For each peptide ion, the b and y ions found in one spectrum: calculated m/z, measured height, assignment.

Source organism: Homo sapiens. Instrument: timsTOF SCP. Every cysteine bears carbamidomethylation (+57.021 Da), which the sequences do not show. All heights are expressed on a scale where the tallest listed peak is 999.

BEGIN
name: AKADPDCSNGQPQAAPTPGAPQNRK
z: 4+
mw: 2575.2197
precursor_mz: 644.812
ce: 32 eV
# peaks
271.176 / 170 "b3", 321.688 / 535 "y5++", 379.661 / 687 "b7++", 386.203 / 490 "b4", 434.243 / 839 "y8++",
480.198 / 375 "b9++", 483.256 / 187 "b5", 508.709 / 999 "b10++", 533.294 / 518 "y10++", 545.315 / 482 "y4",
568.812 / 80 "y11++", 598.283 / 419 "b6", 604.331 / 473 "y12++", 642.368 / 642 "y5", 668.360 / 580 "y13++",
713.405 / 303 "y6", 716.886 / 687 "y14++", 758.314 / 384 "b7", 770.427 / 196 "y7", 809.426 / 482 "y16++",
845.346 / 330 "b8", 867.480 / 580 "y8", 959.389 / 624 "b9", 968.527 / 250 "y9", 1016.410 / 455 "b10",
1065.580 / 178 "y10", 1136.617 / 535 "y11", 1144.469 / 410 "b11"
END

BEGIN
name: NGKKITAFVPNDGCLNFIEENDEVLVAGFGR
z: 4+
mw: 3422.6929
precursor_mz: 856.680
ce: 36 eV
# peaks
232.140 / 170 "y2", 300.167 / 276 "b3", 360.214 / 325 "y7++", 379.209 / 286 "y3", 430.753 / 422 "b8++",
436.230 / 771 "y4", 480.287 / 543 "b9++", 507.267 / 771 "y5", 528.814 / 597 "b10++", 541.346 / 233 "b5",
606.336 / 999 "y6", 643.349 / 233 "b12++", 653.325 / 165 "y12++", 713.430 / 242 "b7", 719.420 / 737 "y7",
751.875 / 470 "b14++", 818.488 / 281 "y8", 860.499 / 271 "b8", 865.438 / 625 "b16++", 938.972 / 204 "b17++",
947.531 / 131 "y9", 959.567 / 388 "b9", 995.514 / 451 "b18++", 1060.036 / 112 "b19++", 1062.558 / 247 "y10",
1124.557 / 209 "b20++", 1176.601 / 107 "y11", 1239.092 / 112 "b22++", 1303.613 / 238 "b23++", 1353.147 / 179 "b24++"
END

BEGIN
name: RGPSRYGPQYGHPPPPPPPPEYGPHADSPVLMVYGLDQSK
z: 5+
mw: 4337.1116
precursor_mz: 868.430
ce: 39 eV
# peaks
362.203 / 605 "y3", 477.230 / 692 "y4", 590.314 / 579 "y5", 610.302 / 754 "b11++", 675.360 / 202 "y12++",
678.831 / 999 "b12++", 727.358 / 605 "b13++", 776.390 / 254 "y14++", 810.399 / 526 "y7", 824.411 / 526 "b15++",
872.937 / 526 "b16++", 880.438 / 482 "y16++", 909.468 / 394 "y8", 957.475 / 254 "y18++"
END

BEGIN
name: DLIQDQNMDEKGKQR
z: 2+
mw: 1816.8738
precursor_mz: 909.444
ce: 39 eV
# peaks
488.294 / 999 "y4", 585.288 / 666 "b5", 616.389 / 300 "y5", 745.432 / 383 "y6", 1105.542 / 366 "y9"
END

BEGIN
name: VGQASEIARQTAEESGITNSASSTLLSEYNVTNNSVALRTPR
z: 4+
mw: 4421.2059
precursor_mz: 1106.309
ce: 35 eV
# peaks
285.156 / 768 "b3", 356.193 / 624 "b4", 572.267 / 605 "b6", 614.841 / 893 "y11++", 671.341 / 442 "b13++",
735.863 / 538 "b14++", 779.379 / 86 "b15++", 802.929 / 855 "y14++", 807.890 / 567 "b16++", 864.432 / 471 "b17++",
910.966 / 596 "y16++", 912.490 / 221 "b9", 914.955 / 960 "b18++", 971.977 / 298 "b19++", 1015.493 / 999 "b20++",
1141.596 / 279 "b11"
END

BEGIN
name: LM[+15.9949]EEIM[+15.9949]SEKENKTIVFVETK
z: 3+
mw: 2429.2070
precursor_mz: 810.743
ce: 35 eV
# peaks
248.160 / 519 "y2", 261.127 / 701 "b2", 377.203 / 596 "y3", 390.169 / 999 "b3", 476.271 / 327 "y4",
519.212 / 336 "b4", 532.821 / 394 "y9++", 623.340 / 86 "y5", 632.296 / 653 "b5", 654.364 / 567 "y11++",
718.411 / 317 "y12++", 722.408 / 451 "y6", 747.844 / 567 "b12++", 835.492 / 471 "y7", 899.966 / 807 "y15++",
936.540 / 96 "y8", 977.979 / 480 "b16++", 1021.030 / 230 "y17++", 1085.551 / 643 "y18++"
END